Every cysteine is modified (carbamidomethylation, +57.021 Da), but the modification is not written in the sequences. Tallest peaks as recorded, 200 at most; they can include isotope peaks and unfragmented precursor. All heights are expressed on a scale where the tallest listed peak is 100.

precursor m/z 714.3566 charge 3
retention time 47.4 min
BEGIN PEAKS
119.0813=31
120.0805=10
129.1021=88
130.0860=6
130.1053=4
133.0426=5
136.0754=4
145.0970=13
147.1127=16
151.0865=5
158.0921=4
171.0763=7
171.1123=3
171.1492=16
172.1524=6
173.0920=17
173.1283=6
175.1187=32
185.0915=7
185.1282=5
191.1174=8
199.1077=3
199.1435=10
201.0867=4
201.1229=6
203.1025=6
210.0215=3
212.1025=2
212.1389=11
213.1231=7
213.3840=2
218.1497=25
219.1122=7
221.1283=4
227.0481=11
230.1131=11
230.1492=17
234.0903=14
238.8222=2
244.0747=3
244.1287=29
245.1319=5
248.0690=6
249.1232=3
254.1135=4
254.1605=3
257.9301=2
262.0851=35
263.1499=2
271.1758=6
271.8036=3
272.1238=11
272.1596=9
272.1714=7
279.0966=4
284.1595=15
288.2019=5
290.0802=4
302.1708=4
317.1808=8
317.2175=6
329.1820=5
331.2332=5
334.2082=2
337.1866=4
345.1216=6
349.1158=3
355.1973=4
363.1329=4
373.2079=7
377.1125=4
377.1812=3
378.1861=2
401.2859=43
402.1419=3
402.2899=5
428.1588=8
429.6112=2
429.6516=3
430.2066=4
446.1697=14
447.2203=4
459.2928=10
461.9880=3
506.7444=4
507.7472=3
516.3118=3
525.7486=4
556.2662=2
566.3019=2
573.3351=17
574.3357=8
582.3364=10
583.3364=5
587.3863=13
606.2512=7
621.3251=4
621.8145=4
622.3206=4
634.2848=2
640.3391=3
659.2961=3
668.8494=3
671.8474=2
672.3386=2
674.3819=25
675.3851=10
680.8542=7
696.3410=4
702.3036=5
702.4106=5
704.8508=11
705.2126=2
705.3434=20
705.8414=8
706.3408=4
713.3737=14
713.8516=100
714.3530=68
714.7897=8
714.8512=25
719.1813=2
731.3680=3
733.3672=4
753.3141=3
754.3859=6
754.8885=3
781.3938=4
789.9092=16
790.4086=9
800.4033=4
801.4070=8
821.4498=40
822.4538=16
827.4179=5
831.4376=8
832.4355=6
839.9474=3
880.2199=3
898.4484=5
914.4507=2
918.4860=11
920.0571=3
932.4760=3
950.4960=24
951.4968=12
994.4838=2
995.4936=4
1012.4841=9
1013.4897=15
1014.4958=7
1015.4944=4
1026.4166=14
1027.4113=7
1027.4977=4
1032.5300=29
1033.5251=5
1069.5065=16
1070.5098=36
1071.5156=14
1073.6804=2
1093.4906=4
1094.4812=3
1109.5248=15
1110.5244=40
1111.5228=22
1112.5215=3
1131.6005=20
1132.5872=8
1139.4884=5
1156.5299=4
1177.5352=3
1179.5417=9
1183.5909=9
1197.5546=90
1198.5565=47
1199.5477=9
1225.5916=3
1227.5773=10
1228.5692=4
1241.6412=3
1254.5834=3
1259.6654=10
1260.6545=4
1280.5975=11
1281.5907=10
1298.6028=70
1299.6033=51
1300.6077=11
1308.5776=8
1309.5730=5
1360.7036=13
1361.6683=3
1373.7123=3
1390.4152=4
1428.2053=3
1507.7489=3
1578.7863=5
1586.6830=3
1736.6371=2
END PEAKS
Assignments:
120.08,imm. F
133.04,imm. C(cam)
158.09,y1-NH3+
175.12,y1+
203.10,a2+
271.18,y2-NH3+
288.20,y2+
317.18,internal KTS
329.18,y6-NH3++
349.12,internal TSC
377.11,internal SCE
401.29,y3+
402.29,y3+ isotope
516.31,y4+
573.34,y5+
574.34,y5+ isotope
674.38,y6+
675.39,y6+ isotope
704.85,y12-H2O++
705.34,y12-NH3++
705.84,y12-NH3++ isotope
706.34,y12-NH3++ 2nd isotope
714.35,p+++
821.45,y7+
822.45,y7+ isotope
932.48,y8-H2O+
950.50,y8+
951.50,y8+ isotope
1093.49,y9-NH3+
1110.52,y9+
1111.52,y9+ isotope
1112.52,y9+ 2nd isotope
1179.54,y10-H2O+
1197.55,y10+
1198.56,y10+ isotope
1280.60,y11-H2O+
1281.59,y11-H2O+ isotope
1298.60,y11+
1299.60,y11+ isotope
1300.61,y11+ 2nd isotope
Sequence: (ac)-TSGIDAKKTSCEFTGDILR - 95%
Formula: C90H149N25O33S
Monoisotopic mass: 2140.0470 Da
Precursor error: +0.4 ppm
Matched intensity: 37%
Precursor neutral mass: 2140.048 Da
Stretches of unproven order: T1-K8
Likely also present: TCTTVAFTQVNSEDKGALAK [z=3] - y1+ 147.11, y2+ 218.15, b2+ 262.09, y3+ 331.23, b3+ 363.13, y5+ 459.29, y6+ 587.39, b6+ 634.28, y7+ 702.41, y9+ 918.49, y10+ 1032.53, b10+ 1109.52, y11+ 1131.60, y12+ 1259.67, y13+ 1360.70

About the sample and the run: Sample from Homo sapiens. The fragments were produced by HCD.